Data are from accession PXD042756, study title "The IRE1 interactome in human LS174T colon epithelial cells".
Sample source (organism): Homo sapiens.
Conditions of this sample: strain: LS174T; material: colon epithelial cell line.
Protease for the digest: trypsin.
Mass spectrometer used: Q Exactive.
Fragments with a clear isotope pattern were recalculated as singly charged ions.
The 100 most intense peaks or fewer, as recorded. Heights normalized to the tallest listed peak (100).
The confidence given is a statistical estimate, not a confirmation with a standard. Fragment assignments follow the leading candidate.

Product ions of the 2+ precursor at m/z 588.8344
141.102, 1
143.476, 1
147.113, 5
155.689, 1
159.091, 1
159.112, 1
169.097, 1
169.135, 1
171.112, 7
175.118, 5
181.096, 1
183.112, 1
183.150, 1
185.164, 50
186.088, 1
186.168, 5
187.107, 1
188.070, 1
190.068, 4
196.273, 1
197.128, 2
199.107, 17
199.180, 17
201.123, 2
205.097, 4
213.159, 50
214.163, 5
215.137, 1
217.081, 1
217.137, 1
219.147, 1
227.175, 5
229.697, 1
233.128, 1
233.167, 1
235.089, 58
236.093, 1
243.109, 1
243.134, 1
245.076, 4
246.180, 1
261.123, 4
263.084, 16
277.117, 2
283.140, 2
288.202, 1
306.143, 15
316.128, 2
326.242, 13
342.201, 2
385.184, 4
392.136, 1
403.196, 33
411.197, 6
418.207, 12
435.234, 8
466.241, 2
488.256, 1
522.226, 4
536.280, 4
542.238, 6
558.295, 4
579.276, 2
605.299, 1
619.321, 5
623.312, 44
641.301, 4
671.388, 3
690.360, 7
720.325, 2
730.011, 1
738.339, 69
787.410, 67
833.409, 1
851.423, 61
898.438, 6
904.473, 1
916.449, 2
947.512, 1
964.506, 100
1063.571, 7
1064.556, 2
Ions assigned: 175.12 (y1 +R), 435.23 (y3 +PY), 536.28 (y4 +T), 623.31 (y5 +S), 738.34 (y6 +D), 851.42 (y7 +I), 964.51 (y8 +L), 1063.57 (y9 +V), 213.16 (b2 +IV), 326.24 (b3 +L), 418.21 (y3-NH3), 605.30 (y5-H2O), 720.33 (y6-H2O), 833.41 (y7-H2O), 185.16 (a2), 171.11 (int TP-CO), 181.10 (int TP-H2O), 199.11 (int TP), 199.18 (int LI-CO), 227.18 (int LI), 233.13 (int PY-CO), 261.12 (int PY), 342.20 (int LID), 186.17 (a2 isotope), 214.16 (b2 isotope)
Leading candidate: IVLIDSTPYR
Match probability: 99%
Not ruled out: none found
Molecular formula: C54H89N13O16; Calculated mass: 1175.6550 Da; Intensity explained: 62%; Protein match: Small ribosomal subunit protein eS8 (RPS8, P62241); Residues: 101-110; Termini: one end was not made by the enzyme